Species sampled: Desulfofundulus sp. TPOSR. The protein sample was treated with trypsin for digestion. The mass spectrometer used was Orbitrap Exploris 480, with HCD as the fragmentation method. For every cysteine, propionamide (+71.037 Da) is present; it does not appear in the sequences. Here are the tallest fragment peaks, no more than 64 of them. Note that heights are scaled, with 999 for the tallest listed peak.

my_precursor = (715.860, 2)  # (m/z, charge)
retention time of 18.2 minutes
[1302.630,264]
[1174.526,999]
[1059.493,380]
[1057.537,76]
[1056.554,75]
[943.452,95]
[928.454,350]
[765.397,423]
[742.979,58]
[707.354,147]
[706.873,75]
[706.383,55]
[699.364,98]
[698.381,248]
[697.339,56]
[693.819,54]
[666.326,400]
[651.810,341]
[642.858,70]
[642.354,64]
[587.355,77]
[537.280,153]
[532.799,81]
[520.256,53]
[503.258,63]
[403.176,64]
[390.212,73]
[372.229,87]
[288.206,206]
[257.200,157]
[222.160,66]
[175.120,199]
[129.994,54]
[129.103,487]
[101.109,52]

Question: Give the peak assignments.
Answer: {"y1 +R": 175.120, "y4 +GGT": 390.212, "y5 +F": 537.280, "y8 +YVE": 928.454, "y9 +M": 1059.493, "y10 +D": 1174.526, "y11 +K": 1302.630, "y11(2+)": 651.810, "b2 +KK": 257.200, "b3 +D": 372.229, "b4 +M": 503.258, "b5 +Y": 666.326, "b6 +V": 765.397, "y5-17": 520.256, "a1": 101.109, "p-17(2+)": 707.354}

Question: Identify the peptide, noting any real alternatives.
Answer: KKDMYVEFGGTR
Match confidence: 0.99
Other contenders: none

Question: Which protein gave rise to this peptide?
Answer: CO-methylating acetyl-CoA synthase (SAMN02745219_00980, A0A1M6DN89, Desulfofundulus thermosubterraneus), residues 338 to 349 (shared; other genes: 1).

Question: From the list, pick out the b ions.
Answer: b2, b3, b4, b5 and b6.

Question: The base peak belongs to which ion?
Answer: Ion: y10. m/z: 1174.526. Corresponds to the last 10 residues (DMYVEFGGTR), charge 1+.

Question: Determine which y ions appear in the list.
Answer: y1, y4, y5, y8, y9, y10 and y11.